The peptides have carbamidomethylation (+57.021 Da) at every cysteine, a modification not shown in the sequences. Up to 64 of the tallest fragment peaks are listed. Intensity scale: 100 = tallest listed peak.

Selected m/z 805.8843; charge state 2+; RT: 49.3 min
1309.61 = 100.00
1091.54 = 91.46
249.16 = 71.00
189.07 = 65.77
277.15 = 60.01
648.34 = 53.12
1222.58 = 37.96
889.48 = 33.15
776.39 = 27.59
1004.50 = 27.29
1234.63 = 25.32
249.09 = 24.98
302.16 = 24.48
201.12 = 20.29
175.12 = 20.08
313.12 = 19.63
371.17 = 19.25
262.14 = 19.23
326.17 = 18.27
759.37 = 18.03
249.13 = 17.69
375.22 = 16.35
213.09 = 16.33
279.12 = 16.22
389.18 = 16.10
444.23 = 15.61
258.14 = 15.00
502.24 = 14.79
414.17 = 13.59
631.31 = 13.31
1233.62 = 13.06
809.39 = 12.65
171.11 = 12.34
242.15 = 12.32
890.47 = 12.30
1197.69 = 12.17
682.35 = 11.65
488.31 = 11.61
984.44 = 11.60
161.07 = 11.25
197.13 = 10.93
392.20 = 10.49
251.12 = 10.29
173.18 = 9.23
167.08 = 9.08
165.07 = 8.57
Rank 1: MGISMSDIQCLLDK - 99%
Modified residues: only the fixed ones; Mass error: +1.7 ppm; Matched intensity: 58%; Bonds covered: 11 of 13; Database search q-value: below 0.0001; Protein match: Inositol 1,4,5-trisphosphate-gated calcium channel ITPR2 (ITPR2, Q14571); Organism: Homo sapiens; Stretches of unproven order: M1-G2, D13-K14
Assignments:
1309.61 = 100.00 <y(11)>
1091.54 = 91.46 <y(9)>
249.16 = 71.00 <?>
189.07 = 65.77 <b(2)>
277.15 = 60.01 <?>
648.34 = 53.12 <y(5)>
1222.58 = 37.96 <y(10)>
889.48 = 33.15 <y(7)>
776.39 = 27.59 <y(6)>
1004.50 = 27.29 <y(8)>
1234.63 = 25.32 <?>
249.09 = 24.98 <?>
302.16 = 24.48 <b(3)>
201.12 = 20.29 <int(IS)>
175.12 = 20.08 <?>
313.12 = 19.63 <?>
371.17 = 19.25 <b(4)-18>
262.14 = 19.23 <y(2)>
326.17 = 18.27 <?>
759.37 = 18.03 <y(6)-17>
249.13 = 17.69 <?>
375.22 = 16.35 <y(3)>
213.09 = 16.33 <?>
279.12 = 16.22 <?>
389.18 = 16.10 <b(4)>
444.23 = 15.61 <?>
258.14 = 15.00 <int(GIS)>
502.24 = 14.79 <?>
414.17 = 13.59 <?>
631.31 = 13.31 <y(5)-17>
1233.62 = 13.06 <?>
809.39 = 12.65 <?>
171.11 = 12.34 <int(GI)>
242.15 = 12.32 <int(IQ)>
890.47 = 12.30 <?>
1197.69 = 12.17 <?>
682.35 = 11.65 <?>
488.31 = 11.61 <y(4)>
984.44 = 11.60 <?>
161.07 = 11.25 <a(2)>
197.13 = 10.93 <?>
392.20 = 10.49 <?>
251.12 = 10.29 <?>
173.18 = 9.23 <?>
167.08 = 9.08 <?>
165.07 = 8.57 <?>

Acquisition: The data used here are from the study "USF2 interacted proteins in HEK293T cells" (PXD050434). Organism: Homo sapiens. Protease: trypsin. Measured on Orbitrap Exploris 240 (HCD).